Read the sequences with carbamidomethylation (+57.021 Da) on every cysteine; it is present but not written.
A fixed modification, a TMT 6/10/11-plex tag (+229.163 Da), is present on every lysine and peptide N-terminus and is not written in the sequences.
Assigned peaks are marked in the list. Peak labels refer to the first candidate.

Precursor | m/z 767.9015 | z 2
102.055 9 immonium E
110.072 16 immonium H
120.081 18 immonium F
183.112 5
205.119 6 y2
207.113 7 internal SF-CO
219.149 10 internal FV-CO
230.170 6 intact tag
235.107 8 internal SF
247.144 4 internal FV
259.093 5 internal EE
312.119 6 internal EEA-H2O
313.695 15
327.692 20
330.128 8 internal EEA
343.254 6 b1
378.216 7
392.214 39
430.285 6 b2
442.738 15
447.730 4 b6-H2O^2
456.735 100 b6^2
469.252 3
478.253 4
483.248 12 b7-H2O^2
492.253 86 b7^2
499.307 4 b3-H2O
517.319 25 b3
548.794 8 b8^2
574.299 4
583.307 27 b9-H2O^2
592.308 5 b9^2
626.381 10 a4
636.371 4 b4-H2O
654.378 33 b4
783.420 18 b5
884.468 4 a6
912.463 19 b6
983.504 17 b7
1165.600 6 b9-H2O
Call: LSSHEEALSFVS, 0.99
Modifications: only the fixed ones
Calculated monoisotopic mass: 1533.7878 Da
Precursor error: +0.4 ppm
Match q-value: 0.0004
Cleavage: one end was not made by the enzyme
Order not shown by the fragments: V11-S12

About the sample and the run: Derived from Homo sapiens. Lysate mix (HEK293, K-562, placenta, HepG2) incubated with kinobeads and inhibitor dose series (30 uM start, 5-fold dilution); TMT labelled, no offline fractionation, Orbitrap LC-MS/MS. Experimental condition: material: lysate mix of HEK293, K-562, HepG2 cells and placenta; method: kinobeads pull-down, TMT labelled. Proteins were digested with trypsin.